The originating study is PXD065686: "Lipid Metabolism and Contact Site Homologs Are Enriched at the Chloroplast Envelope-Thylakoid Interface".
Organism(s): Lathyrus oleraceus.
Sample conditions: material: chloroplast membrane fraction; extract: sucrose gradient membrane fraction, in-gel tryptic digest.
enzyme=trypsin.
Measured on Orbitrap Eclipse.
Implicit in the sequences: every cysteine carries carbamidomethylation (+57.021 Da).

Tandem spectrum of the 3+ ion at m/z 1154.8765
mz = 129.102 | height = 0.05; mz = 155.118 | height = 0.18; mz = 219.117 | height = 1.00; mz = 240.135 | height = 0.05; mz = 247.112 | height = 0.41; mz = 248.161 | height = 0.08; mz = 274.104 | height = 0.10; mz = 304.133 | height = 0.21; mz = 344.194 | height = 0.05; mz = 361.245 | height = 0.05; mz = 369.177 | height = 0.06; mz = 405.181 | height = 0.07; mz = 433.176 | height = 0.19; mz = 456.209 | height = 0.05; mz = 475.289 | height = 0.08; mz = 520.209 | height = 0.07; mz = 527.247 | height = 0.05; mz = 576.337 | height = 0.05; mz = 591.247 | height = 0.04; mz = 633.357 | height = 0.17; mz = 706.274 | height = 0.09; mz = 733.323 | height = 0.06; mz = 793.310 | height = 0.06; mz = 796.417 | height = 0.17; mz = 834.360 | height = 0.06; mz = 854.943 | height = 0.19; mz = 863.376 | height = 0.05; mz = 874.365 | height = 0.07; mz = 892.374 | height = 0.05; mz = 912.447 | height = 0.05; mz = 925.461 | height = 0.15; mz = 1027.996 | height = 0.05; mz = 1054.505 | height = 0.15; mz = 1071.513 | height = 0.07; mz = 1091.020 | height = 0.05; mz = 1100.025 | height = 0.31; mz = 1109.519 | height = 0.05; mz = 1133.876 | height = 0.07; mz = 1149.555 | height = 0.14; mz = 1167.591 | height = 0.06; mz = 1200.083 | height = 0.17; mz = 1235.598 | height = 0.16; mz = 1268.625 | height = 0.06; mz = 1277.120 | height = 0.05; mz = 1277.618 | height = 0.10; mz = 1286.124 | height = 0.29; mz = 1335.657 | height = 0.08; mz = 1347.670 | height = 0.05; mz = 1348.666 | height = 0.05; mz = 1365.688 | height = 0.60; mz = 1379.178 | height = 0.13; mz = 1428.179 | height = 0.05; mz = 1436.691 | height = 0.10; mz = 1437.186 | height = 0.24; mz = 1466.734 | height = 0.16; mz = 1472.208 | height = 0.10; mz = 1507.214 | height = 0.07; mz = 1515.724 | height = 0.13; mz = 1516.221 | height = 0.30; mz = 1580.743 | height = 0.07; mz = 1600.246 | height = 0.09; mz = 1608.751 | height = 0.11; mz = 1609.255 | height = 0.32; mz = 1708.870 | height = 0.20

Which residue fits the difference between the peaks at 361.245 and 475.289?
The two peaks differ by 114.044; this matches asparagine (N), residue mass 114.043.

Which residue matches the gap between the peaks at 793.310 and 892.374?
The spacing of 99.064 matches valine (V), whose residue mass is 99.068.

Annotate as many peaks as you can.
y1-H2O 129.102
a2 219.117
b3-CH4SO 240.135
b2 247.112
y2 248.161
internal GES 274.104
b3 304.133
internal NKT 344.194
y3 361.245
b4-CH4SO 369.177
a4 405.181
b4 433.176
b5-CH4SO 456.209
y4 475.289
b5 520.209
b6-CH4SO 527.247
y5 576.337
b6 591.247
y6 633.357
b7 706.274
b8 793.310
y7 796.417
y15^2 854.943
b9-H2O 874.365
b9 892.374
y16^2 912.447
y8 925.461
y19^2 1027.996
y9 1054.505
y20^2 1071.513
y21-H2O^2 1091.020
y21^2 1100.025
y22^2 1149.555
y10 1167.591
y23^2 1200.083
y24^2 1235.598
y11 1268.625
y25-H2O^2 1277.120
y25-NH3^2 1277.618
y25^2 1286.124
y26^2 1335.657
y12-H2O 1347.670
y12-NH3 1348.666
y12 1365.688
y27^2 1379.178
y28-NH3^2 1428.179
y28^2 1436.691
y28^2 isotope 1437.186
y13 1466.734
y29^2 1472.208
y30-NH3^2 1507.214
y30^2 1515.724
y30^2 isotope 1516.221
y32-NH3^2 1600.246
y32^2 1608.751
y32^2 isotope 1609.255
y15 1708.870

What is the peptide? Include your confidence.
#1 M[Oxidation]VGESADSVTATVGSGSSN[Deamidated]NKTPTLEEYGTNLTK, 0.95